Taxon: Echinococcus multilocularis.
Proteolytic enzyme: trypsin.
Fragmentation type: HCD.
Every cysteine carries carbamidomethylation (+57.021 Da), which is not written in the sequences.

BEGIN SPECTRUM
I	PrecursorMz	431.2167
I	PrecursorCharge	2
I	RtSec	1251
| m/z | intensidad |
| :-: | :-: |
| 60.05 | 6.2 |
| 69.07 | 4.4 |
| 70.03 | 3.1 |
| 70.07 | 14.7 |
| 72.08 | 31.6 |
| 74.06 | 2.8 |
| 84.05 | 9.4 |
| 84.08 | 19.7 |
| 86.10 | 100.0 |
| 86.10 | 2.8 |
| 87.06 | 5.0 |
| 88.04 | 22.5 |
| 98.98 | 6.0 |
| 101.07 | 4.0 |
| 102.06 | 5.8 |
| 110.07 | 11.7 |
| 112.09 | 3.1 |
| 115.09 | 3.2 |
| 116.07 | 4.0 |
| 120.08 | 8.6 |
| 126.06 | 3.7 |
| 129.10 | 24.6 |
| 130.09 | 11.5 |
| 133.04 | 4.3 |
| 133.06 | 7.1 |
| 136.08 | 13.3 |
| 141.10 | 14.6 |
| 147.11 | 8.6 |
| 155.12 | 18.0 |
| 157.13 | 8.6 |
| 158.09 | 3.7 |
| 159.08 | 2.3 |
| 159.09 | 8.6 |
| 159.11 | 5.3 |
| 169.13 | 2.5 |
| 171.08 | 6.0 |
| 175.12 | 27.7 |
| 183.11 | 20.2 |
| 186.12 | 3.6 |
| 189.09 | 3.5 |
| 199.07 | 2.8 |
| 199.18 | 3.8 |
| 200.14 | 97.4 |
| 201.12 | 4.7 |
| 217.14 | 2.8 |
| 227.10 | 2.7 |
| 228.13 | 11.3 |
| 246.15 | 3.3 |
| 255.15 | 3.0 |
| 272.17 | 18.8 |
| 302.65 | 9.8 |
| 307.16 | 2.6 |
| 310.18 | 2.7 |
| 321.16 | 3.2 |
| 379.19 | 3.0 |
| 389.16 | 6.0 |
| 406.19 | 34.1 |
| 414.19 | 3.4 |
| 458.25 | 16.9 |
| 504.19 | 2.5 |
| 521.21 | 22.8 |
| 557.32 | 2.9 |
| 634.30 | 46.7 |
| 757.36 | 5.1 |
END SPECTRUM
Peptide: NILDCAR
Estimated confidence: 0.99
Mods: only the fixed ones
Mass error: +1.6 ppm
Explained intensity: 50%
Cleavages seen: 5 of 6
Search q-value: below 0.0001
Observed mass: 860.419 Da
Order not shown by the fragments: N1-I2
Identified fragments: 86.10 = imm. L/I | 87.06 = a1+ | 88.04 = imm. D | 112.09 = imm. R-NH3 | 133.04 = imm. C(cam) | 158.09 = y1-NH3+ | 175.12 = y1+ | 200.14 = a2+ | 228.13 = b2+ | 246.15 = y2+ | 389.16 = y3-NH3+ | 406.19 = y3+ | 504.19 = y4-NH3+ | 521.21 = y4+ | 634.30 = y5+